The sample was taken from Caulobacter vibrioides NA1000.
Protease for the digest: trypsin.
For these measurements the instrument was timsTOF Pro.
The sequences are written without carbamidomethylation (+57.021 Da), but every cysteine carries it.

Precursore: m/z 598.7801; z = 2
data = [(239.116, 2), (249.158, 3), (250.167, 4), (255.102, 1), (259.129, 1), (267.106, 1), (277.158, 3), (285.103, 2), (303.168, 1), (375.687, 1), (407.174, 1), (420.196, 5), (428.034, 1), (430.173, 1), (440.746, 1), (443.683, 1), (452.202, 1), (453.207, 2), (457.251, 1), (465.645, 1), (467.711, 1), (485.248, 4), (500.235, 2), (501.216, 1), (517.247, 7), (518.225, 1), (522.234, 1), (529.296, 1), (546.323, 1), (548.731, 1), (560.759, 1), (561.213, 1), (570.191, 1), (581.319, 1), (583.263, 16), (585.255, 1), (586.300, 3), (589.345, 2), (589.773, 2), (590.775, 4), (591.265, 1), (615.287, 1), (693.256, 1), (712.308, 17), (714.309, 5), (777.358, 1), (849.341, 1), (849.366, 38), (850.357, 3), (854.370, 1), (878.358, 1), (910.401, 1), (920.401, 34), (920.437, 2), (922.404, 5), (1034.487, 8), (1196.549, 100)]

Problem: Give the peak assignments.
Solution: a2 = 249.158, internal HE = 267.106, b2 = 277.158, y3 = 420.196, internal HEY = 430.173, a4 = 457.251, b4 = 485.248, y8++ = 517.247, internal HEYM = 561.213, y4 = 583.263, prec-H2O++ = 589.773, y5 = 712.308, b6 = 777.358, y6 = 849.366, y7 = 920.401, prec = 1196.549

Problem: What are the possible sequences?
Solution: YLAHEYMNR (near certain, 99%)